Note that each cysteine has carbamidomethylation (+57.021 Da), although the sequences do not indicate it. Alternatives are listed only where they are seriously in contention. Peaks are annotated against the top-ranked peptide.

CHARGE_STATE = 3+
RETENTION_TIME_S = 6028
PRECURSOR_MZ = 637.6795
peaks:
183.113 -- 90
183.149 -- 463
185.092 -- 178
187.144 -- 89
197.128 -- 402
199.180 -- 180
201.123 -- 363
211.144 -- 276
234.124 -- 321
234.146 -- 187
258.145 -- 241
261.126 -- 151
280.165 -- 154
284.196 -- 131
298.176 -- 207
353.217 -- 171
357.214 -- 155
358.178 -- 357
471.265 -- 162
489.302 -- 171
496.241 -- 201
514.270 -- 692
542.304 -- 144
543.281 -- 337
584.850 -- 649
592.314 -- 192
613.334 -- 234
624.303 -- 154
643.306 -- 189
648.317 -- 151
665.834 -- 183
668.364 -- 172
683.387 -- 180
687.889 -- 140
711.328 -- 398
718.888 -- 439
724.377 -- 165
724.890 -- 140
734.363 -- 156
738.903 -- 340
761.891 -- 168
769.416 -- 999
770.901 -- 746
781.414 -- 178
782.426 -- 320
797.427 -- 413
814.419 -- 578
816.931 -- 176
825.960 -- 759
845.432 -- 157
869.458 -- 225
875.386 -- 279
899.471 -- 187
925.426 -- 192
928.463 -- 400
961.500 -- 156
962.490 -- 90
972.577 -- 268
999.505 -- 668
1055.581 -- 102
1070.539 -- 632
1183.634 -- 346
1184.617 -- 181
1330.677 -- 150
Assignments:
770.90,y15(2+)
999.51,y10
1070.54,y11
814.42,y16(2+)
797.43,y8
928.46,y9
358.18,internal PLM(ox)
1183.63,y12
738.90,y15-64(2+)
543.28,y16(3+)
258.15,internal GIS
613.33,internal PLM(ox)LAA
298.18,internal ISP
592.31,y12(2+)
899.47,y18(2+)
665.83,y13(2+)
683.39,y7
353.22,b4-18
489.30,y5
761.89,y15-18(2+)
471.27,internal PLM(ox)L
280.17,internal ISP-18
1330.68,y13
542.30,internal PLM(ox)LA
284.20,b3
Peptide call: LGISPLM(ox)LAAMNGHTAAVK
Confidence: 99%
Elemental formula: C83H143N23O24S2 | Mass error: +2.6 ppm | Intensity explained: 41% | Cleavages seen: 11 of 18 | Protein: Ankyrin repeat domain-containing protein 17 (ANKRD17, O75179) | Position in protein: 1217-1235

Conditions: Taxonomy: Homo sapiens. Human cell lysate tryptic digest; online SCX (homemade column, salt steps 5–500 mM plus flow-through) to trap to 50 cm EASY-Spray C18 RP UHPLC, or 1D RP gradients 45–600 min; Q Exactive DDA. The sample: run type: fraction series; material: cell lysate tryptic digest; method: 2D SCX-RP UHPLC-MS/MS, long gradients; fraction: SCX 500 mM salt step. The peptides come from proteins digested with trypsin. Spectra were acquired by HCD fragmentation.